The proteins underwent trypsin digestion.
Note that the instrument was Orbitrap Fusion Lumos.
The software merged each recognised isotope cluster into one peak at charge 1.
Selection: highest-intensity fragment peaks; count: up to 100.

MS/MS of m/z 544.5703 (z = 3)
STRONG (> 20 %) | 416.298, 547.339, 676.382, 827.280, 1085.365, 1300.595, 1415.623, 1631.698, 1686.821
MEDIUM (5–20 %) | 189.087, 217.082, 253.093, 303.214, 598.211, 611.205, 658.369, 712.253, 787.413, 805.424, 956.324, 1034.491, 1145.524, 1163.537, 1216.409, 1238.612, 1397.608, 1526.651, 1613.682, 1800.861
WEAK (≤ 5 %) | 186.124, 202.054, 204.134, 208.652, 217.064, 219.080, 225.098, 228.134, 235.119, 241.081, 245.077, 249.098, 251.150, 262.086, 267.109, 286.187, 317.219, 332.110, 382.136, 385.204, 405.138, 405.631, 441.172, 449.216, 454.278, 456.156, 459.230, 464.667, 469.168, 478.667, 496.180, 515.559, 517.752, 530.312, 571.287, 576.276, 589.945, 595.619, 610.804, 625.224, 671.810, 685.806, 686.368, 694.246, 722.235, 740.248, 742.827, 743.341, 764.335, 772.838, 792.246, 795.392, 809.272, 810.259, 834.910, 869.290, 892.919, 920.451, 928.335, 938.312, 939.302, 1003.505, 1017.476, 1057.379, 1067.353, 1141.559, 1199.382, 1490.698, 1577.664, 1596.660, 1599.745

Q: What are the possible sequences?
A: {"SEDHENDEEMIKR": "very strong"}

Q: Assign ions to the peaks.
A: 303.214 (y2); 416.298 (y3); 208.652 (y3^2); 547.339 (y4); 676.382 (y5); 805.424 (y6); 920.451 (y7); 1034.491 (y8); 517.752 (y8^2); 1163.537 (y9); 1300.595 (y10); 1415.623 (y11); 772.838 (y12^2); 515.559 (y12^3); 217.082 (b2); 332.110 (b3); 469.168 (b4); 598.211 (b5); 712.253 (b6); 827.280 (b7); 956.324 (b8); 478.667 (b8^2); 1085.365 (b9); 1216.409 (b10); 286.187 (y2-NH3); 530.312 (y4-NH3); 658.369 (y5-H2O); 787.413 (y6-H2O); 1017.476 (y8-NH3); 1145.524 (y9-H2O); 1397.608 (y11-H2O); 1526.651 (y12-H2O); 694.246 (b6-H2O); 809.272 (b7-H2O); 810.259 (b7-NH3); 405.138 (b7-H2O^2); 405.631 (b7-NH3^2); 938.312 (b8-H2O); 939.302 (b8-NH3); 1067.353 (b9-H2O); 1199.382 (b10-NH3); 189.087 (a2); 441.172 (a4); 928.335 (a8); 1631.698 (p); 225.098 (internal DH-CO); 245.077 (internal ED); 249.098 (internal HE-H2O); 253.093 (internal DH); 267.109 (internal HE); 382.136 (internal EDH); 496.180 (internal DHEN)